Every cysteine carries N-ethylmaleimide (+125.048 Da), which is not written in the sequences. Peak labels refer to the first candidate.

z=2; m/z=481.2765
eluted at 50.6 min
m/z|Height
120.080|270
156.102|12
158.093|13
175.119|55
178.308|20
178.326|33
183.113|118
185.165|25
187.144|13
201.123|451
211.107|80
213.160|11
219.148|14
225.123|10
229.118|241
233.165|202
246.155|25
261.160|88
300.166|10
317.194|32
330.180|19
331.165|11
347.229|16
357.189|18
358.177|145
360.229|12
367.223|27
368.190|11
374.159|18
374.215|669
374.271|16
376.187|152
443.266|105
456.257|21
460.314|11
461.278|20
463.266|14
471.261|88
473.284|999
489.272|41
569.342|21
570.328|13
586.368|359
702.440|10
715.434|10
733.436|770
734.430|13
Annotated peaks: {"y1 +R": 175.119, "y2 +A": 246.155, "y3 +A": 317.194, "y4 +G": 374.215, "y5 +V": 473.284, "y6 +I": 586.368, "y7 +F": 733.436, "y7++": 367.223, "b2 +EV": 229.118, "b3 +F": 376.187, "b4 +I": 489.272, "y1-NH3": 158.093, "y3-NH3": 300.166, "y4-NH3": 357.189, "y5-NH3": 456.257, "y6-NH3": 569.342, "b2-H2O": 211.107, "b3-H2O": 358.177, "b4-H2O": 471.261, "b5-H2O": 570.328, "a2": 201.123, "a4": 461.278, "int IV-CO": 185.165, "int IV": 213.160, "int FI-CO": 233.165, "int FI": 261.160, "int VFI": 360.229, "immonium F": 120.080}
Putative peptide: EVFIVGAAR
Reliability: secure
Modifications: none
Chemical formula: C44H72N12O12
Calculated monoisotopic mass: 960.5393 Da
Precursor mass error: -0.9 ppm
Share of listed intensity explained: 91%
Cleavages seen: 7 of 8
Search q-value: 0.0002
Neutral mass: 960.538 Da
Residues the ladder does not order: E1-V2

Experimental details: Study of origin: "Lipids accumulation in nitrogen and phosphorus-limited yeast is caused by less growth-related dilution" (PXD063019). Organisms in this study: Yarrowia lipolytica and Rhodotorula toruloides. Proteins were subjected to digestion with trypsin. Precursors were fragmented using HCD.